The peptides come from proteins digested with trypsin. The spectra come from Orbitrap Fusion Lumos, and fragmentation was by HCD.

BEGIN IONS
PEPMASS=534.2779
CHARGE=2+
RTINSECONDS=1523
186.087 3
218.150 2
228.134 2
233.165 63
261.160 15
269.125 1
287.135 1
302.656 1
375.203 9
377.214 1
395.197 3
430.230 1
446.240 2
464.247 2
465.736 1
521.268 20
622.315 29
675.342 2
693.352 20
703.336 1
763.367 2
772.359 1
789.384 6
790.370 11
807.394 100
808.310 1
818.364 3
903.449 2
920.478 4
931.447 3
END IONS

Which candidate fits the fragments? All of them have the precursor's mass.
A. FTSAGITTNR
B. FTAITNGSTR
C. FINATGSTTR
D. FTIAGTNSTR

Choose C, FINATGSTTR. In terms of matched b and y ions, the counts are 1 for A, 1 for B, 10 for C and 1 for D.

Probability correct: 99%
Peak identities: y3 (377.214), y4 (464.247), y5 (521.268), y6 (622.315), y7 (693.352), y8 (807.394), y9 (920.478), b2 (261.160), b3 (375.203), b4 (446.240), y6-H2O 2+ (302.656), y7-H2O (675.342), y8-H2O (789.384), y8-NH3 (790.370), y8-H2O 2+ (395.197), y9-NH3 (903.449), a2 (233.165), NA internal (186.087), IN internal (228.134), NAT-H2O internal (269.125), NAT internal (287.135)